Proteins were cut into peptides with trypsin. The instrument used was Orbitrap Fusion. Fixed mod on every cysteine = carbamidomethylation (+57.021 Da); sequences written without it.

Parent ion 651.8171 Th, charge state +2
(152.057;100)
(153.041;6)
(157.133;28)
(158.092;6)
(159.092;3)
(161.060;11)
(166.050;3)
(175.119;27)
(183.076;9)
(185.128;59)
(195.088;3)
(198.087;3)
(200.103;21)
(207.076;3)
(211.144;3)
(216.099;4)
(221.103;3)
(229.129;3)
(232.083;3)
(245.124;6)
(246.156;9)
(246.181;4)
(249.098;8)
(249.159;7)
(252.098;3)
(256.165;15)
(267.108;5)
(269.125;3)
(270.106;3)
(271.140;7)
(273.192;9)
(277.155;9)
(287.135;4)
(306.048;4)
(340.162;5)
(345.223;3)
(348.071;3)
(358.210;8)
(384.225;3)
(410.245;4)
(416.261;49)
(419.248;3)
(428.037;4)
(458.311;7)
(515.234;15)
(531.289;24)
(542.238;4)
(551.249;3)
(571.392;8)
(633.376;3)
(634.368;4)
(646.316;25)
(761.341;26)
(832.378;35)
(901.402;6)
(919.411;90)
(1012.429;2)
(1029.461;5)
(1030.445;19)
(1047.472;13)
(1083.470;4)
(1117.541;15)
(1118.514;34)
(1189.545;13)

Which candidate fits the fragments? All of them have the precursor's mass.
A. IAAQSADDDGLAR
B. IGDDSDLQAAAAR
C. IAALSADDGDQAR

A fits best.

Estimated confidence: high, 99%
Matched peaks: {"157.133": "a2", "158.092": "y1-17", "175.119": "y1", "185.128": "b2", "198.087": "internal QS-18", "200.103": "internal AQ", "216.099": "internal QS", "229.129": "y2-17", "246.156": "y2", "256.165": "b3", "269.125": "internal AQS-18", "271.140": "internal AAQ", "287.135": "internal AQS", "384.225": "b4", "416.261": "y4", "515.234": "y10-18(2+)", "531.289": "y5", "551.249": "y11-17(2+)", "646.316": "y6", "761.341": "y7", "832.378": "y8", "901.402": "y9-18", "919.411": "y9", "1029.461": "y10-18", "1030.445": "y10-17", "1047.472": "y10", "1118.514": "y11", "1189.545": "y12"}